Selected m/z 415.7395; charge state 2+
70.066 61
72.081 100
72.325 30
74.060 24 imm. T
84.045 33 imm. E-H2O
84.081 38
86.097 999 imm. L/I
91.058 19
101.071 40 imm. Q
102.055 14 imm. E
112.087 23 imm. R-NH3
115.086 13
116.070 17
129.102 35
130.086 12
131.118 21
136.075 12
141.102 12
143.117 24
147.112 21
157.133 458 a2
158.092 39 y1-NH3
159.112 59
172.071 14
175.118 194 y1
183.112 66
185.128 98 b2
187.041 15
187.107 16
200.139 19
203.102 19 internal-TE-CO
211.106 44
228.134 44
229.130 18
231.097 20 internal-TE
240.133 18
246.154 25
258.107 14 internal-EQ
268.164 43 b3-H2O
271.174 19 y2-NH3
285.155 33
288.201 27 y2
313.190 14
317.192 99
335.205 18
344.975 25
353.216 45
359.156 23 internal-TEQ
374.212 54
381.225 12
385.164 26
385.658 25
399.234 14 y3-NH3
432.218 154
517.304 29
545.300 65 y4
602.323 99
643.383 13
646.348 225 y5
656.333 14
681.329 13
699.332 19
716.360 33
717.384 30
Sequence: AITEQIR
Confidence: 60%
Probably co-isolated: LNGIDAAR, charge 2, m/z 415.23; its peaks: b2 228.134, y2 246.154, b3 285.155, y3 317.192, y4 432.218, y6 602.323, y7 716.360

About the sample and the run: The sample is from Nitrospira moscoviensis. The sample: run type: fraction series; strain: M-1; genome: NZ_CP011801.1; material: cells; medium: NOB mineral salts medium with nitrite; setting: membrane bioreactor, steady state; extract: soluble protein fraction, high pH reversed-phase fractionated; fraction: high pH fraction 2. Enzymatic digestion was performed using trypsin. The mass spectrometer used for acquisition was Q Exactive.